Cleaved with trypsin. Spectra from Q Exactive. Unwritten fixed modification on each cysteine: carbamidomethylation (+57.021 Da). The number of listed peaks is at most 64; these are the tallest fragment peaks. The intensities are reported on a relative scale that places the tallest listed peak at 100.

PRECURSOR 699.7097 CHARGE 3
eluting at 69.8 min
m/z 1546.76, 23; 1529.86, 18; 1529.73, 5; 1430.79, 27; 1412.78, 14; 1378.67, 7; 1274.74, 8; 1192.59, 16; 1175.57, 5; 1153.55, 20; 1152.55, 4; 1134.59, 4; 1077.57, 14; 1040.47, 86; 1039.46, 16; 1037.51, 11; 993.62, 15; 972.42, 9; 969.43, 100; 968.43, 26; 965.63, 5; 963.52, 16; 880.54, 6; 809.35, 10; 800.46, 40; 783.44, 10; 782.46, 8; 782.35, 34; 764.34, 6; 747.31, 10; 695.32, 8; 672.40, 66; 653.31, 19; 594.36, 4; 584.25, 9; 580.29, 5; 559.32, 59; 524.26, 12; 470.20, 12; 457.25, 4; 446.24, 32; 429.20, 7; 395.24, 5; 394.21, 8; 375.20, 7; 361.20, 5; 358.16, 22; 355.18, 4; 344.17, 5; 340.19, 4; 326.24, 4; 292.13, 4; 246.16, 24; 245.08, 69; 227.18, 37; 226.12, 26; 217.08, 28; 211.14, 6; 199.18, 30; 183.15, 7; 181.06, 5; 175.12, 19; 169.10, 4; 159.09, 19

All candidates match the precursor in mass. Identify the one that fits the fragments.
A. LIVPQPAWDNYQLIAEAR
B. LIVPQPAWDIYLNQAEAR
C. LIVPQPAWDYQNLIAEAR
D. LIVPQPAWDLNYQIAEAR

It's A: LIVPQPAWDNYQLIAEAR. Matched b and y ion counts: 15 for A, 10 for B, 12 for C and 11 for D.

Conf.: 0.99
Fragment annotation:
175.12 → y1
246.16 → y2
375.20 → y3
446.24 → y4
559.32 → y5
672.40 → y6
800.46 → y7
963.52 → y8
1077.57 → y9
1192.59 → y10
1378.67 → y11
1546.76 → y13
227.18 → b2
326.24 → b3
1134.59 → b10
782.46 → y7-H2O
783.44 → y7-NH3
1175.57 → y10-NH3
1529.73 → y13-NH3
199.18 → a2
355.18 → internal-PAW
394.21 → internal-PQPA
470.20 → internal-PAWD
580.29 → internal-PQPAW
584.25 → internal-PAWDN
695.32 → internal-PQPAWD
747.31 → internal-PAWDNY
159.09 → imm(W)
Probable second peptide in the scan: DELAWEEYWR (2+, m/z 698.81): b2 245.08, b3 358.16, y2 361.20, b4 429.20, y3 524.26, y4 653.31, y5 782.35, y6 968.43, y7 1039.46, y8 1152.55